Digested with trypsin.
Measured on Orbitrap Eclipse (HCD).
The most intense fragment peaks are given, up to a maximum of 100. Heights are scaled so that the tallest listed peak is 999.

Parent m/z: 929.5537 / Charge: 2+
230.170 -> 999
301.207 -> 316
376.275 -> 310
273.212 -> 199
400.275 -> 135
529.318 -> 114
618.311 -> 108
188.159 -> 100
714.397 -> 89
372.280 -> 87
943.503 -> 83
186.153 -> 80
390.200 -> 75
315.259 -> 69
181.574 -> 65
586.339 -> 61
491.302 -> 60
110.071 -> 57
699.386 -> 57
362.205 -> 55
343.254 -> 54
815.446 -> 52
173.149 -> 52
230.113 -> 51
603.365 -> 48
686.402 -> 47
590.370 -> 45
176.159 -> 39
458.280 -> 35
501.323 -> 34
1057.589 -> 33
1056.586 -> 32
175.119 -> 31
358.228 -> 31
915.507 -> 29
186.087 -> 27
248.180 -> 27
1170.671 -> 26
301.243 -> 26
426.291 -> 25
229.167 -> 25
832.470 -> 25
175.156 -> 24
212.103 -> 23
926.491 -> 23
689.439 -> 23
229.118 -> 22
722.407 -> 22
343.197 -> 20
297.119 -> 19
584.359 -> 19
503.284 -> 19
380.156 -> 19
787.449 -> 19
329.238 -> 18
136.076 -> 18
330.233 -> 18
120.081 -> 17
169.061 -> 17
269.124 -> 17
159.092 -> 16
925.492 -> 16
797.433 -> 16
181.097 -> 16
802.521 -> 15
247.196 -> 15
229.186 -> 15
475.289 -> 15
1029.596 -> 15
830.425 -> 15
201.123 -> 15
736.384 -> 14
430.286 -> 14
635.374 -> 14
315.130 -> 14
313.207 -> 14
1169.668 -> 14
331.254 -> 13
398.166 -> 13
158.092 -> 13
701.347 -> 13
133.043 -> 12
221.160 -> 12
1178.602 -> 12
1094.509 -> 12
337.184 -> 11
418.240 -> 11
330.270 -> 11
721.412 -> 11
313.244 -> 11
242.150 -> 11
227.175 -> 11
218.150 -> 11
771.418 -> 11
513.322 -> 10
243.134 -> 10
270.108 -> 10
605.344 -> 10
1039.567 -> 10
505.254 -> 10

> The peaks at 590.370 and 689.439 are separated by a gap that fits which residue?
Observed 99.069, residue mass 99.068, matched to valine (V).

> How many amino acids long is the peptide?
Residue count: 13.

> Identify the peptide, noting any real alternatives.
(tmt)-AVEGQTQLLVVDK(tmt) (almost certain)

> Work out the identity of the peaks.
230.170 -> whole tag, 273.212 -> a1, 297.119 -> EGQ-H2O internal, 301.207 -> b1, 315.130 -> EGQ internal, 343.197 -> TQL internal, 372.280 -> a2, 376.275 -> y1, 400.275 -> b2, 491.302 -> y2, 501.323 -> a3, 529.318 -> b3, 586.339 -> b4, 590.370 -> y3, 686.402 -> a5, 689.439 -> y4, 714.397 -> b5, 721.412 -> y11-NH3++, 787.449 -> a6, 797.433 -> b6-H2O, 802.521 -> y5, 815.446 -> b6, 915.507 -> a7, 925.492 -> b7-H2O, 943.503 -> b7, 1039.567 -> b8-NH3, 1056.586 -> b8, 1057.589 -> b8 iso1, 1169.668 -> b9